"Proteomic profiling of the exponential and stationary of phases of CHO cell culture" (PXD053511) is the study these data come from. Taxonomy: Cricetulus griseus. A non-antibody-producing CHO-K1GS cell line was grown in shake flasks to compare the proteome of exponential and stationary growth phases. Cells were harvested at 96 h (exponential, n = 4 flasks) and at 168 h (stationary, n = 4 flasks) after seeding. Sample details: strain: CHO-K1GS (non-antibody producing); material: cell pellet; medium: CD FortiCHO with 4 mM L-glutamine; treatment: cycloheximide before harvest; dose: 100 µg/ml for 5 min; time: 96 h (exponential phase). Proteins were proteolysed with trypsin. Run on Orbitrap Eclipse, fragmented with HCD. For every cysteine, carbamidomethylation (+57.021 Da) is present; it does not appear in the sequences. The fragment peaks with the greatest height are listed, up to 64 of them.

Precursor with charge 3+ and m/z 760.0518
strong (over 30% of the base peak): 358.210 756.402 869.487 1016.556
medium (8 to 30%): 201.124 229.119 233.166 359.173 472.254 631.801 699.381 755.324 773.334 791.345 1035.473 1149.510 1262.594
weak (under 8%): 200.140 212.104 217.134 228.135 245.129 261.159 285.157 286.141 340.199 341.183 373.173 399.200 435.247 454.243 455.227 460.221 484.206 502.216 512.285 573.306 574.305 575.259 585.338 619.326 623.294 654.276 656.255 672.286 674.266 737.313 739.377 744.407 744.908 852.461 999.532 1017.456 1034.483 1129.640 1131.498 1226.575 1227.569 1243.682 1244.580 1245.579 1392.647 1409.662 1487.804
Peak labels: 261.159 -> y2 +NK, 358.210 -> y3 +P, 472.254 -> y4 +N, 585.338 -> y5 +L, 699.381 -> y6 +N, 756.402 -> y7 +G, 869.487 -> y8 +I, 435.247 -> y8++, 1016.556 -> y9 +F, 1129.640 -> y10 +L, 1243.682 -> y11 +N, 1487.804 -> y13 +PF, 744.407 -> y13++, 229.119 -> b2 +VE, 286.141 -> b3 +G, 373.173 -> b4 +S, 502.216 -> b5 +E, 791.345 -> b8 +STT, 1035.473 -> b10 +PF, 1149.510 -> b11 +N, 1262.594 -> b12 +L, 1409.662 -> b13 +F, 340.199 -> y3-H2O, 341.183 -> y3-NH3, 454.243 -> y4-H2O, 455.227 -> y4-NH3, 739.377 -> y7-NH3, 852.461 -> y8-NH3, 999.532 -> y9-NH3, 484.206 -> b5-H2O, 672.286 -> b7-H2O, 773.334 -> b8-H2O, 1017.456 -> b10-H2O, 1131.498 -> b11-H2O, 1244.580 -> b12-H2O, 1245.579 -> b12-NH3, 1392.647 -> b13-NH3, 201.124 -> a2, 200.140 -> NL-CO internal, 212.104 -> NP internal, 217.134 -> PF-CO internal, 228.135 -> NL internal, 245.129 -> PF internal, 285.157 -> IGN internal, 359.173 -> PFN internal, 399.200 -> GNLN internal, 460.221 -> TPFN internal, 619.326 -> PFNLF internal, 744.908 -> y13++ 13C
Putative IDs:
  VEGSESTTPFNLFIGNLNPNK: 0.99
Modified residues: none | Elemental formula: C101H156N26O34 | Precursor error: +2.6 ppm | Explained intensity: 87% | Observed mass: 2277.134 Da | Order not shown by the fragments: V1-E2, S6-T8, P9-F10, N20-K21